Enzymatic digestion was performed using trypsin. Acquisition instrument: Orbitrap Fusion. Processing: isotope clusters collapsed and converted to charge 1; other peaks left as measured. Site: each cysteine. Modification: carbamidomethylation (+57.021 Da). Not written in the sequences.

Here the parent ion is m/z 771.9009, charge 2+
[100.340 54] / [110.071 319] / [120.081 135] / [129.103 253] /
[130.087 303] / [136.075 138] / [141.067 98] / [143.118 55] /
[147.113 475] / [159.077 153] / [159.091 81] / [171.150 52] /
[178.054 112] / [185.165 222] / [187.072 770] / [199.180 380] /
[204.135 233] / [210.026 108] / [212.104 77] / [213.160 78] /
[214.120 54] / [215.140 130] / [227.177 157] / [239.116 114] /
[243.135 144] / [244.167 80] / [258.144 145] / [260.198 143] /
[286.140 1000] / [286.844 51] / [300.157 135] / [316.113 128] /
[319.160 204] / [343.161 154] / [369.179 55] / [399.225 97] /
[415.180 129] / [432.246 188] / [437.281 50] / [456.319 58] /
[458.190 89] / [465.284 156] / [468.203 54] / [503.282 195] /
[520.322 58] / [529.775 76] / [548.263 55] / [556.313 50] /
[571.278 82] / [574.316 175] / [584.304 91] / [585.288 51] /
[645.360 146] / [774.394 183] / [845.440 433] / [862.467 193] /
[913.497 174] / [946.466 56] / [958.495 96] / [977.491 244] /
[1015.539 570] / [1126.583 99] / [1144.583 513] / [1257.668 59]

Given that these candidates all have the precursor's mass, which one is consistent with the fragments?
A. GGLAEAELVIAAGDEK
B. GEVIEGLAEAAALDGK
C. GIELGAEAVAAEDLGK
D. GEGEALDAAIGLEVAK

Answer B: GEVIEGLAEAAALDGK.

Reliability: very high
What each peak is: y1 = 147.113; y2 = 204.135; y3 = 319.160; y4 = 432.246; y5 = 503.282; y6 = 574.316; y7 = 645.360; y8 = 774.394; y9 = 845.440; y11 = 1015.539; y12 = 1144.583; y13 = 1257.668; b2 = 187.072; b3 = 286.140; b4 = 399.225; b6 = 585.288; y1-H2O = 129.103; y1-NH3 = 130.087; y6-H2O = 556.313; y12-H2O = 1126.583; a2 = 159.077; a3 = 258.144; internal VI-CO = 185.165; internal VI = 213.160; internal AAA = 214.120; internal IE-CO = 215.140; internal IE = 243.135; internal IEG = 300.157; internal AEAA = 343.161